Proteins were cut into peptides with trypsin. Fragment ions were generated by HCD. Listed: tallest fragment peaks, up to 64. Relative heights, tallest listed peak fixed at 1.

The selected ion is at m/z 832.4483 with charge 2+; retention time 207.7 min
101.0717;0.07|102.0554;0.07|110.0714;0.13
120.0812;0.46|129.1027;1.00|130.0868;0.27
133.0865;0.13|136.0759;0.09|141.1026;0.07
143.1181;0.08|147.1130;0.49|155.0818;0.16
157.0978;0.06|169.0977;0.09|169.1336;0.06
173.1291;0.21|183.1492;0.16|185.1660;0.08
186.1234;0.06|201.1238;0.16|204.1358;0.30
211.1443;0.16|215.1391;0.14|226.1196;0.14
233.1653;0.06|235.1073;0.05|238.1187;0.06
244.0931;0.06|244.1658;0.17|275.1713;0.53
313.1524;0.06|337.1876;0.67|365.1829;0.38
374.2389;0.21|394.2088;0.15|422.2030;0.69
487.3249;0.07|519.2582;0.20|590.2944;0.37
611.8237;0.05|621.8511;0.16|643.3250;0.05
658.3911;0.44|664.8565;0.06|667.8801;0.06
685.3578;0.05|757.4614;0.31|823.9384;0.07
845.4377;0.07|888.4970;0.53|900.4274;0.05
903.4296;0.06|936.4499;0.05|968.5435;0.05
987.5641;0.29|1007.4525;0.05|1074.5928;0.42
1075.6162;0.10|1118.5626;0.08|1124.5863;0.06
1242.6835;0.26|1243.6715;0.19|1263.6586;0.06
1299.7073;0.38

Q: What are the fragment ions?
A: 101.0717 [imm. Q]; 129.1027 [y1-H2O]; 130.0868 [y1-NH3]; 141.1026 [internal PA-CO]; 147.1130 [y1]; 155.0818 [internal PG]; 157.0978 [internal GV]; 169.0977 [internal PA]; 186.1234 [y2-H2O]; 204.1358 [y2]; 226.1196 [internal GPA]; 238.1187 [a3]; 275.1713 [y3]; 313.1524 [internal GPAS]; 337.1876 [a4]; 365.1829 [b4]; 374.2389 [y4]; 394.2088 [a5]; 422.2030 [b5]; 487.3249 [y5]; 519.2582 [b6]; 590.2944 [b7]; 621.8511 [y13^2]; 658.3911 [y7]; 757.4614 [y8]; 823.9384 [parent-NH3^2]; 888.4970 [y9]; 987.5641 [y10]; 1074.5928 [y11]; 1242.6835 [y13]; 1299.7073 [y14]

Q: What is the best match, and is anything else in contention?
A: (-17.03)-QPGVGPASVMVGNLVAGK, probability 99%